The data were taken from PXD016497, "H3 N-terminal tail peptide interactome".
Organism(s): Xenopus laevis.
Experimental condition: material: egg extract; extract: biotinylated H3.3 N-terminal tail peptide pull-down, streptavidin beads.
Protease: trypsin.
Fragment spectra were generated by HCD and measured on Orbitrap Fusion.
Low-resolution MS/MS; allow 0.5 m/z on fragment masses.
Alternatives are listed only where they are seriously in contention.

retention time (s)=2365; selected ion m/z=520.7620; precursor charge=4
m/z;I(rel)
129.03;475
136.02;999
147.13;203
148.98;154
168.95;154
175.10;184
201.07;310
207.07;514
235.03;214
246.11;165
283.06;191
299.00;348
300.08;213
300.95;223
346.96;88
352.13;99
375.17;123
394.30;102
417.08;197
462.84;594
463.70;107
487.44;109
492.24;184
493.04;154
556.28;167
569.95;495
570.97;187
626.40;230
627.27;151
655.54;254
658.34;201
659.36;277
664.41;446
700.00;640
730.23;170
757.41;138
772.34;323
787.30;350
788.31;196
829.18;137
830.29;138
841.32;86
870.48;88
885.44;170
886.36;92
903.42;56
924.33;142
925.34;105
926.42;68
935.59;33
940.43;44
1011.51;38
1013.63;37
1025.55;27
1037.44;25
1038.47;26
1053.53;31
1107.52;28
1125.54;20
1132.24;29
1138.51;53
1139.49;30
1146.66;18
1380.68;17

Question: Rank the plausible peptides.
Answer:
  IPMTQEEITLHGHAFEAR (confidence 99%)

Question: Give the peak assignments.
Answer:
- 700.00: b6
- 462.84: y8^2
- 569.95: y10^2
- 787.30: y7
- 626.40: y11^2
- 788.31: y7 iso1
- 175.10: y1
- 730.23: y6
- 246.11: y2
- 924.33: y8
- 829.18: b7
- 375.17: y3
- 925.34: y8 iso1
- 394.30: y7^2
- 935.59: y16^2
- 1037.44: y9
- 1380.68: y12

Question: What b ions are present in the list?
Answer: b6 and b7.

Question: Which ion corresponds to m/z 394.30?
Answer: mz=394.30; ion=y7^2; description=the last 7 residues (GHAFEAR), charge 2+

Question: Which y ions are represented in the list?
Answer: y1, y2, y3, y6, y7, y8, y9, y10, y11, y12 and y16.

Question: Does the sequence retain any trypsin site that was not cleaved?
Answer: No site was missed.